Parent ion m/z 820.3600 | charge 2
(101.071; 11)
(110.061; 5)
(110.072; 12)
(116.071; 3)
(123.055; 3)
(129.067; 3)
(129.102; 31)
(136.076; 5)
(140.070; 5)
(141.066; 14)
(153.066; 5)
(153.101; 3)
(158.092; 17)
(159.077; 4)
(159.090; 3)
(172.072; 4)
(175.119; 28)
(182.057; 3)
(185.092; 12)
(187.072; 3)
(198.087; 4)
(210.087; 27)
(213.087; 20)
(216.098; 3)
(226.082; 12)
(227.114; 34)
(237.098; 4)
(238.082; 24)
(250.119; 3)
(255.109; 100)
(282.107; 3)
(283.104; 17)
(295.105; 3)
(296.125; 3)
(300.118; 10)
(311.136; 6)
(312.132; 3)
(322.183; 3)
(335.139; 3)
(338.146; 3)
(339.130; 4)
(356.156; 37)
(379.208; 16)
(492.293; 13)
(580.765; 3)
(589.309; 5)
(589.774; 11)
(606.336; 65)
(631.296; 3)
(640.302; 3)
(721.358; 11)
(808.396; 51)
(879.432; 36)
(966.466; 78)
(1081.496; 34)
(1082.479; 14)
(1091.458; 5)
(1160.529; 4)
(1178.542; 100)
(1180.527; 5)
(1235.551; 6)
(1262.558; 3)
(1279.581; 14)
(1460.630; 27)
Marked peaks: 141.066 is SA-18 internal, 158.092 is y1-17, 159.077 is SA internal, 172.072 is GN internal, 175.119 is y1, 185.092 is PD-28 internal, 198.087 is NT-18 internal, 213.087 is PD internal, 216.098 is NT internal, 282.107 is PDS-18 internal, 300.118 is PDS internal, 322.183 is y2, 379.208 is y3, 492.293 is y4, 580.765 is y11-18(2+), 589.309 is y5-17, 589.774 is y11(2+), 606.336 is y5, 631.296 is y12-18(2+), 640.302 is y12(2+), 721.358 is y6, 808.396 is y7, 879.432 is y8, 966.466 is y9, 1081.496 is y10, 1160.529 is y11-18, 1178.542 is y11, 1262.558 is y12-17, 1279.581 is y12
Best match: (ac)-M(ox)GNTPDSASDNLGFR (confidence 90%)
Modified residues: acetylation on the N-terminus and oxidation on M1
Theoretical neutral mass: 1638.6944 Da
Precursor error: +6.7 ppm
Intensity explained: 57%
Cleavages seen: 12 of 14
Source protein: Inactive C-alpha-formylglycine-generating enzyme 2 (SUMF2, Q8NBJ7)
Order taken from the database: M1-N3

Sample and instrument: Species sampled: Homo sapiens. Conditions of this sample: material: peripheral blood mononuclear cells; treatment: untreated control; extract: cytoplasmic proteins; method: LC-MS/MS, Q Exactive. Digestion enzyme: trypsin. Peptide fragmentation: HCD.